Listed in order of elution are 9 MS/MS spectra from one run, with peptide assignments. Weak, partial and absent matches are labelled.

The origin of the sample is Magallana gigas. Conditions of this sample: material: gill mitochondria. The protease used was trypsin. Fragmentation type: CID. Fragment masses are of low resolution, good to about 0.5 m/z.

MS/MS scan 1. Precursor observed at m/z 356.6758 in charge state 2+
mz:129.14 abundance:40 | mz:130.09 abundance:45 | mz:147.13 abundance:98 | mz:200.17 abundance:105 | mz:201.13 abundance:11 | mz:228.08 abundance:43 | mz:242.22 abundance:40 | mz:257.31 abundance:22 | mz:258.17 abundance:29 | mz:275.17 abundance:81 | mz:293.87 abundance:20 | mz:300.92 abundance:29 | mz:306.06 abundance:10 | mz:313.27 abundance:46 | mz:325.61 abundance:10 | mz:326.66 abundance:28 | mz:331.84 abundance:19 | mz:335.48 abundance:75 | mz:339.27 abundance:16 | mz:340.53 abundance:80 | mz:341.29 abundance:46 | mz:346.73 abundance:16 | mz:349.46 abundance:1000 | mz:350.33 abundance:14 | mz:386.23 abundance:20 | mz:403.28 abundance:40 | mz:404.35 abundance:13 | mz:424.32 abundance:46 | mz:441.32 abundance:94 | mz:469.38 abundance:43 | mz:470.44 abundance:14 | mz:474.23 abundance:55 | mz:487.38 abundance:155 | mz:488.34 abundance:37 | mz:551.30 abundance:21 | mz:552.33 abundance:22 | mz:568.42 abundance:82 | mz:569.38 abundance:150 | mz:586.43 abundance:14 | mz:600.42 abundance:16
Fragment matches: no assignments
Likeliest peptide: unassigned

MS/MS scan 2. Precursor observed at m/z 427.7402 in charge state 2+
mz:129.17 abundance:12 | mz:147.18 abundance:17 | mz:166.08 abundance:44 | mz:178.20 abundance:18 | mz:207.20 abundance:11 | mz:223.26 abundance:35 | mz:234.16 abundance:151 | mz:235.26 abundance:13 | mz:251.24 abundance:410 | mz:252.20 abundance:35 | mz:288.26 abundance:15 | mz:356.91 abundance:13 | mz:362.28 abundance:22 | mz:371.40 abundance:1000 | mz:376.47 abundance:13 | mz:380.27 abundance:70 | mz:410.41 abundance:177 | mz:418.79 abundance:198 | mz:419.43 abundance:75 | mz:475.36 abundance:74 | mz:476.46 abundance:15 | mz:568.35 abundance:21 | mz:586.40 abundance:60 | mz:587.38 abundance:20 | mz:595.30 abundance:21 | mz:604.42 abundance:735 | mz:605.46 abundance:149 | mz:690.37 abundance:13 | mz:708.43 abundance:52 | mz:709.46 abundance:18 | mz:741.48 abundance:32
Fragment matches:
y1: 147.18
y4: 475.36
y5: 604.42
y6: 741.48
y6++: 371.40
b2: 251.24
b3: 380.27
b5: 595.30
b6: 708.43
y5-H2O: 586.40
b2-NH3: 234.16
b3-H2O: 362.28
a2: 223.26
prec-H2O++: 418.79
y4 iso1: 476.46
y5 iso1: 605.46
b6 iso1: 709.46
Likeliest peptide: IHETNLK
How sure: 0.90

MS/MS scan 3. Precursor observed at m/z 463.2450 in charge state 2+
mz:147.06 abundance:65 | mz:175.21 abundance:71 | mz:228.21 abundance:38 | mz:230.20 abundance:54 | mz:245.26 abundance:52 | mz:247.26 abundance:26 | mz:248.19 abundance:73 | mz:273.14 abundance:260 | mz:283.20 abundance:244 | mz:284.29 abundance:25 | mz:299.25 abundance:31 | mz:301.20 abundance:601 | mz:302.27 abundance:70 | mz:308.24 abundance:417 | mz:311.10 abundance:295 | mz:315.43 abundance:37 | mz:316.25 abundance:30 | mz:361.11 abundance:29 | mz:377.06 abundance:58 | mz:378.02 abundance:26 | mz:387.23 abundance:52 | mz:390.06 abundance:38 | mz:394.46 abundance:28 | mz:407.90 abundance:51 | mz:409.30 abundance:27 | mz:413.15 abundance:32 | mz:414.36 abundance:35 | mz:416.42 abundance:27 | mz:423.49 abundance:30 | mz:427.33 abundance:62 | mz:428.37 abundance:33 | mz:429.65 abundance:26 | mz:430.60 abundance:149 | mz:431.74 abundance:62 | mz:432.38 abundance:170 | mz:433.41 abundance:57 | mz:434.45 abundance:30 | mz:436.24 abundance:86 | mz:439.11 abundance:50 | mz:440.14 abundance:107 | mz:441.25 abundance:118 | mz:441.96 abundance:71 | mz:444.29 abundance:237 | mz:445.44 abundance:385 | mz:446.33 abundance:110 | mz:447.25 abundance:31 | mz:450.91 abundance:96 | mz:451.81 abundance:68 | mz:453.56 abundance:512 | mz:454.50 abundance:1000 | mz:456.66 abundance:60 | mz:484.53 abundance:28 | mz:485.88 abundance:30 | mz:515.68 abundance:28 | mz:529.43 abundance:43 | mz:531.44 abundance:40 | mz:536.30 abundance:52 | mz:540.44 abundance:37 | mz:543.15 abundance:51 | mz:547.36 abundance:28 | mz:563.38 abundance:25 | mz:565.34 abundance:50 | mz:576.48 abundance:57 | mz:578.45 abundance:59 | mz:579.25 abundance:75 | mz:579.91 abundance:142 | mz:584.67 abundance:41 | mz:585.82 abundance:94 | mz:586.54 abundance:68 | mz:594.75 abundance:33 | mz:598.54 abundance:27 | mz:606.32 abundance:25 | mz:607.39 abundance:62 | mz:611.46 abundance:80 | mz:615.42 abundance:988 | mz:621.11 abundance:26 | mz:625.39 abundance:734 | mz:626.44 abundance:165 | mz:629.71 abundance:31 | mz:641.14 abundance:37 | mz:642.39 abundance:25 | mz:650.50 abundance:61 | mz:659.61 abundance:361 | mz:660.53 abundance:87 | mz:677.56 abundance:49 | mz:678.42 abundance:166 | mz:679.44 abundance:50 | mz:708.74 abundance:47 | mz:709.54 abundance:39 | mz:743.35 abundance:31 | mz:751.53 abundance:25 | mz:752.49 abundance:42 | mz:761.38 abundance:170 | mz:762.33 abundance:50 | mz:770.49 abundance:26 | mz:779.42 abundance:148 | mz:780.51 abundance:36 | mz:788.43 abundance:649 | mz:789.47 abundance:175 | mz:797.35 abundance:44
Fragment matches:
y1: 147.06
y2: 248.19
y5: 625.39
y6: 788.43
b2: 301.20
b4: 565.34
b5: 678.42
b6: 779.42
y2-H2O: 230.20
y4-H2O: 444.29
y5-H2O: 607.39
y6-H2O: 770.49
b2-H2O: 283.20
b4-H2O: 547.36
b6-H2O: 761.38
a2: 273.14
a3: 436.24
prec-H2O++: 454.50
y5 iso1: 626.44
b5 iso1: 679.44
b6-H2O iso1: 762.33
b6 iso1: 780.51
y6 iso1: 789.47
Likeliest peptide: HYYTLTK
How sure: 0.50

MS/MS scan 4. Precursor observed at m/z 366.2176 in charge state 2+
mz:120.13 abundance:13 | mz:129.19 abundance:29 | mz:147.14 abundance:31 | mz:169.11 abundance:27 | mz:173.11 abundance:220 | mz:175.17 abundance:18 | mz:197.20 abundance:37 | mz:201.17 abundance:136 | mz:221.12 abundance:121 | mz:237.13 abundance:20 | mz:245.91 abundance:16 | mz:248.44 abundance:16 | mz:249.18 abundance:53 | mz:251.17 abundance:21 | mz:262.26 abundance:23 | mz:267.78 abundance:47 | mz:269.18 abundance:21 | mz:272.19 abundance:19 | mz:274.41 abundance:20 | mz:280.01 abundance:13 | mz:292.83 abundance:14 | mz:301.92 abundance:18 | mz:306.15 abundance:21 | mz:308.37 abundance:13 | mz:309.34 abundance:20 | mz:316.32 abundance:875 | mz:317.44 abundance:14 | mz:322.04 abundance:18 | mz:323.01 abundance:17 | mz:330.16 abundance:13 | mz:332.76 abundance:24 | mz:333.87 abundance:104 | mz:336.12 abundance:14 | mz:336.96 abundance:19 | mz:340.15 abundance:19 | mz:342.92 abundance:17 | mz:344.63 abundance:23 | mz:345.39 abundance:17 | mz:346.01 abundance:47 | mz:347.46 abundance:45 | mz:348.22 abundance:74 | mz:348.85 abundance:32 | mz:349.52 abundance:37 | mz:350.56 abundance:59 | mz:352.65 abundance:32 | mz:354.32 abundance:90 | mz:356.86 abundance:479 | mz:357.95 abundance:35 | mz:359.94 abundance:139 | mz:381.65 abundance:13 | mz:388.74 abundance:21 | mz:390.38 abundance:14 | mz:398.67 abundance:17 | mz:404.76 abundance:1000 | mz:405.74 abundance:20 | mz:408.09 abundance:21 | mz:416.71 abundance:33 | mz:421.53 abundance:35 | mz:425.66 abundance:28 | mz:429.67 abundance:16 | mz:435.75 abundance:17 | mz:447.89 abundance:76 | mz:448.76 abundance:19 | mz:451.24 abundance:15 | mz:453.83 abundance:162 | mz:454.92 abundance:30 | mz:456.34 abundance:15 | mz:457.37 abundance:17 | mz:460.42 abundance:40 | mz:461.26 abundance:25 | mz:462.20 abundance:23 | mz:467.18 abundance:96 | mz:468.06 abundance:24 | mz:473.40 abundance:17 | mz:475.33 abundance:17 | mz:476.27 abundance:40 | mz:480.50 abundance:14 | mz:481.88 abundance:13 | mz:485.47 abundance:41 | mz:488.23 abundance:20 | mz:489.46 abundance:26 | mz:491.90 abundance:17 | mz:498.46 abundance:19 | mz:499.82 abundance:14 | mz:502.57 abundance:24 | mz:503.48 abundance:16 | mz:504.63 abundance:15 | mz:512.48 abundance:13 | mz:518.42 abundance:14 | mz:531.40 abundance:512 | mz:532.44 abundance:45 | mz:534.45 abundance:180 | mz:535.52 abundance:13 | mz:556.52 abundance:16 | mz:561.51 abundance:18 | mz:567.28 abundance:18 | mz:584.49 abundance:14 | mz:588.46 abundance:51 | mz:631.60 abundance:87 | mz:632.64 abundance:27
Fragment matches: no assignments
Likeliest peptide: no reliable match

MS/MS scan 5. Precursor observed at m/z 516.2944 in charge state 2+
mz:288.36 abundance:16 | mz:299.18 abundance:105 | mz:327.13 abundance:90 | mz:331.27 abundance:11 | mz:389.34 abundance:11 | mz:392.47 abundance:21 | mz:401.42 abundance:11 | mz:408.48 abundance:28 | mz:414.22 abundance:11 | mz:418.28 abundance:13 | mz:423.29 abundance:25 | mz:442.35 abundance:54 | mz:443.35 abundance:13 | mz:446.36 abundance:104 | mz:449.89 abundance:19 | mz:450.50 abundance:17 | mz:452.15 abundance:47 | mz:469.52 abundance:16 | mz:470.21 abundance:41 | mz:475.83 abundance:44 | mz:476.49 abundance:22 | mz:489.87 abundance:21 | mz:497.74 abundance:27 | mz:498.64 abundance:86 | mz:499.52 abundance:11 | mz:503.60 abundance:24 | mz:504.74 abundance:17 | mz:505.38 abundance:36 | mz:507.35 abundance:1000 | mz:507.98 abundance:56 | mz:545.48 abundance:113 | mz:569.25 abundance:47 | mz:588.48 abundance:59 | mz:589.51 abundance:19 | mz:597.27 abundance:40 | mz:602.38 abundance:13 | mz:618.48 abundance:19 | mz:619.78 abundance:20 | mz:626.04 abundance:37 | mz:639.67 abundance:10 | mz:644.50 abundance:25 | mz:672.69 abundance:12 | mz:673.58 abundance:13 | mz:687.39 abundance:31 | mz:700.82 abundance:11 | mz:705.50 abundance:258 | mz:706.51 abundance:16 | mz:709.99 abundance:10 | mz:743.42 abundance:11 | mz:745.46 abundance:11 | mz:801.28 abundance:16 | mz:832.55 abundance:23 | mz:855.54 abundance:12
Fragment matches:
y4: 446.36
y5: 545.48
y6: 644.50
y8: 832.55
b5-NH3: 470.21
b6-NH3: 569.25
prec-H2O++: 507.35
Likeliest peptide: QASTVVGTLR
How sure: 0.98

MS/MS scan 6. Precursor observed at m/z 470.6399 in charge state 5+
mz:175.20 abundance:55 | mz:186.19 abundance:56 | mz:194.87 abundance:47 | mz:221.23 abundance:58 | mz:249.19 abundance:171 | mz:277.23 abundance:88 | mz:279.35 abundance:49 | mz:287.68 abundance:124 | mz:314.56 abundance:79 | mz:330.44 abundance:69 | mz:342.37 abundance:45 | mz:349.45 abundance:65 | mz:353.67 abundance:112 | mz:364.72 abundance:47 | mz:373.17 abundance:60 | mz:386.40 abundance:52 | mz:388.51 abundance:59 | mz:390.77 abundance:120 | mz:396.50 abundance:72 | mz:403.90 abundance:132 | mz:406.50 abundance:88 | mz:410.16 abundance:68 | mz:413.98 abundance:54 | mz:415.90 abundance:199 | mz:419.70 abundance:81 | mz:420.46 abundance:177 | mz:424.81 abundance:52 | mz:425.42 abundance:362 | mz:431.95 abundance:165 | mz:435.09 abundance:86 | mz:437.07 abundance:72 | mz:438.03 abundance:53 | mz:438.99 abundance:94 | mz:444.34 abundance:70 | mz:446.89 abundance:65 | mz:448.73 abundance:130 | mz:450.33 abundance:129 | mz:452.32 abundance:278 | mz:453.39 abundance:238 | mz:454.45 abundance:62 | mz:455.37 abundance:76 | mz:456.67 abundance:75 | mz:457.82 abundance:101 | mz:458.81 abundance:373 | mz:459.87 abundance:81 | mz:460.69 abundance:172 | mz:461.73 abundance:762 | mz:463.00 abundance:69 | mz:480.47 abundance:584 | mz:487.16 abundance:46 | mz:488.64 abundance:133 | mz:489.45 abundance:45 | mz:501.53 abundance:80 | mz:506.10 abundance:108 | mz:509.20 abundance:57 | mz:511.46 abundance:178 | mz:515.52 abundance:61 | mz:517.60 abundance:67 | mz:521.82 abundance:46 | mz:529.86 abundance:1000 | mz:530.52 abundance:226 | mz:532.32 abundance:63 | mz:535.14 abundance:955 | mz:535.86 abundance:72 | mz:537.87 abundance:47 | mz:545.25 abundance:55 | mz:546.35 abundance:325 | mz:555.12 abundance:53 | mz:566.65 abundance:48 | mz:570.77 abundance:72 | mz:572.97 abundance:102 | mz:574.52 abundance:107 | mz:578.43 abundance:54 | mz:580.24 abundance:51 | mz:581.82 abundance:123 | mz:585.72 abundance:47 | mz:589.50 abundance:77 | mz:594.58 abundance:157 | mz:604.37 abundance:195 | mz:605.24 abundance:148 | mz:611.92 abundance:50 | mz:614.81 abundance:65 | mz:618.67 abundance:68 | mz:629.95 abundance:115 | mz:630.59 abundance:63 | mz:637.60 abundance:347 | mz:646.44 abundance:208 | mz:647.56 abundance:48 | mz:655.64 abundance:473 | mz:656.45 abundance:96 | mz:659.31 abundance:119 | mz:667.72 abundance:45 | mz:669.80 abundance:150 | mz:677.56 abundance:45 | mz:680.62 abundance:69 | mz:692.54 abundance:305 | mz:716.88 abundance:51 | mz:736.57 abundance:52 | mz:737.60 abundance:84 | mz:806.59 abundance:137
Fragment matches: no assignments
Likeliest peptide: unassigned

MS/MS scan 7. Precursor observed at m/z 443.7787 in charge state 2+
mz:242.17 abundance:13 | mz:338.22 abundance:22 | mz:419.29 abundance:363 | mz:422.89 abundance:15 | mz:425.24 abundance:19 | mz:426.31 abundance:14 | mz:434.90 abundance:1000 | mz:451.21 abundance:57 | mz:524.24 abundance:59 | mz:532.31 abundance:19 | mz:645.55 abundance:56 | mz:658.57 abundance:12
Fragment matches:
y3: 419.29
y5: 645.55
b3-NH3: 338.22
b4-NH3: 451.21
prec-H2O++: 434.90
Likeliest peptide: QILLPFR
How sure: 0.80

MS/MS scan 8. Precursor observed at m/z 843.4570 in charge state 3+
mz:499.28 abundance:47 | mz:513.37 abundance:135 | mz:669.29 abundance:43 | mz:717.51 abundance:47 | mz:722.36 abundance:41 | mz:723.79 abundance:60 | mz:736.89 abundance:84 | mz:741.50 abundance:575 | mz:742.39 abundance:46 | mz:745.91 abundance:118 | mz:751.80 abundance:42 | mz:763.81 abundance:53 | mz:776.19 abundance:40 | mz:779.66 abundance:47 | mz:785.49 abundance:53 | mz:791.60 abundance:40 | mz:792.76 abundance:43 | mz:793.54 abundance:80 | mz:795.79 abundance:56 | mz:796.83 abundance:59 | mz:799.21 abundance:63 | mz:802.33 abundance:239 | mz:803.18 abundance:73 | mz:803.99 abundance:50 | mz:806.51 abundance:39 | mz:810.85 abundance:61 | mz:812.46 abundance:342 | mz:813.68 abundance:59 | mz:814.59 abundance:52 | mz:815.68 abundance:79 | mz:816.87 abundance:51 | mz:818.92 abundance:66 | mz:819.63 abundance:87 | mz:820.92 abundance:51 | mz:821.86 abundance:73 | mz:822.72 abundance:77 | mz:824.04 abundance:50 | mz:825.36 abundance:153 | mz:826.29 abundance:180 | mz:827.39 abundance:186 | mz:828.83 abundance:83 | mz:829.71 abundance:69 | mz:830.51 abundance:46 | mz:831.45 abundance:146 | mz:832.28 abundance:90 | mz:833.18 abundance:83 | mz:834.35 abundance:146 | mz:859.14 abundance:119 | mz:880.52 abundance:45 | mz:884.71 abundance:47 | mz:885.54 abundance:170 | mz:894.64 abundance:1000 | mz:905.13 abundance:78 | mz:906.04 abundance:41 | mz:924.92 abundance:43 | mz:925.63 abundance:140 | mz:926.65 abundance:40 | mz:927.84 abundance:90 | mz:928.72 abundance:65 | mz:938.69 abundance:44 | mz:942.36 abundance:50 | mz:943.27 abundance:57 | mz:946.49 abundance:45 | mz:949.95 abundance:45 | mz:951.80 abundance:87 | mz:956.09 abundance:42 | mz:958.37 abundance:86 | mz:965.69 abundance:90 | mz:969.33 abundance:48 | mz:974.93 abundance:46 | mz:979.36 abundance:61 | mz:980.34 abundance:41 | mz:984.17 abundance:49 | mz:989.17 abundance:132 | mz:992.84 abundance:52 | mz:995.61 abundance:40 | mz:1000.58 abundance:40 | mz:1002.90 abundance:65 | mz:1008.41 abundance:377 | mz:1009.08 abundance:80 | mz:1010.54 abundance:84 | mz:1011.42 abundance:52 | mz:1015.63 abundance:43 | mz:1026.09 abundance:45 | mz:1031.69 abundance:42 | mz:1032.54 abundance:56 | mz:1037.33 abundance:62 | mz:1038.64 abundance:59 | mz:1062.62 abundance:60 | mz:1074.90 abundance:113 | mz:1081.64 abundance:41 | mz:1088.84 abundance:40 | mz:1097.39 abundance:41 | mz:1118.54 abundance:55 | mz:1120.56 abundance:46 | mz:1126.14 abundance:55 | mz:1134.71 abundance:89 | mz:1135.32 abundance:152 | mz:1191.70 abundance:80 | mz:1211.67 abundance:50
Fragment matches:
y5: 513.37
y7: 741.50
y8: 812.46
y9: 925.63
b13++: 745.91
b14++: 802.33
b15++: 859.14
b16++: 894.64
b18++: 1008.41
b21++: 1135.32
b22++: 1191.70
b7-NH3: 825.36
b16-H2O++: 885.54
y14++ or b13-H2O++: 736.89
y21++ or y11-NH3: 1134.71
y7 iso1: 742.39
y9 iso1: 926.65
Likeliest peptide: LM(ox)PVKQEVDM(ox)SSLILAPMPGVLK
How sure: 0.90

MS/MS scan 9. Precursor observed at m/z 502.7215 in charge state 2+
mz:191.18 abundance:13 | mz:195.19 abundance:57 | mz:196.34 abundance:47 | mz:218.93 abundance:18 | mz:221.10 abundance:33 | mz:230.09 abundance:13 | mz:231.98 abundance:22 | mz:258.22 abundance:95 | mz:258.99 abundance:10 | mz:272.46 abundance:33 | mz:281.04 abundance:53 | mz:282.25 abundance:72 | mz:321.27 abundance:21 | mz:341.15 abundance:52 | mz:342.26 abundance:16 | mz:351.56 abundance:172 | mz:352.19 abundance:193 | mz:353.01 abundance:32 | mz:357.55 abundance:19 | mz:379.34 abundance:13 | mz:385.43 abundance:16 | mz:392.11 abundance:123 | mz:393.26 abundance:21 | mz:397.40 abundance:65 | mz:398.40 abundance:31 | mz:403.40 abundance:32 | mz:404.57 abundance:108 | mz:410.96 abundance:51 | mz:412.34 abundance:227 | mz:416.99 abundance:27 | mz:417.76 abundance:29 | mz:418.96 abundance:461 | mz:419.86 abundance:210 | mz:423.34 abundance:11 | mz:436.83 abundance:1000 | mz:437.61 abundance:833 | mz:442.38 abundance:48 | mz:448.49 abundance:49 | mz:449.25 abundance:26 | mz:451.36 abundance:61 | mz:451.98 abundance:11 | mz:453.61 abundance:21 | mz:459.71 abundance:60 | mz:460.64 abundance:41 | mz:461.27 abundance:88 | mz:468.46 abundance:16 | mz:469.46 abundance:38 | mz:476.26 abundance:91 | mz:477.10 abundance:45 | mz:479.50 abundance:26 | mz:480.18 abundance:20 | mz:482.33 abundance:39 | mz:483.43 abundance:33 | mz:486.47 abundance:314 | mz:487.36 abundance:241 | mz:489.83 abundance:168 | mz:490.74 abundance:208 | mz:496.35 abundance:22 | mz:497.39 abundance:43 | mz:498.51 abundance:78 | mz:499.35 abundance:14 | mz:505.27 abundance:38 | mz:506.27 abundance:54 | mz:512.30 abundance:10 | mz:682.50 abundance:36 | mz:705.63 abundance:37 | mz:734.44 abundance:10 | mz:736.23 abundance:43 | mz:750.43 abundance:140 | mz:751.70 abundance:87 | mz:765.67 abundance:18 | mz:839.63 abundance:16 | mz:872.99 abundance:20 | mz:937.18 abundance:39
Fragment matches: no assignments
Likeliest peptide: none found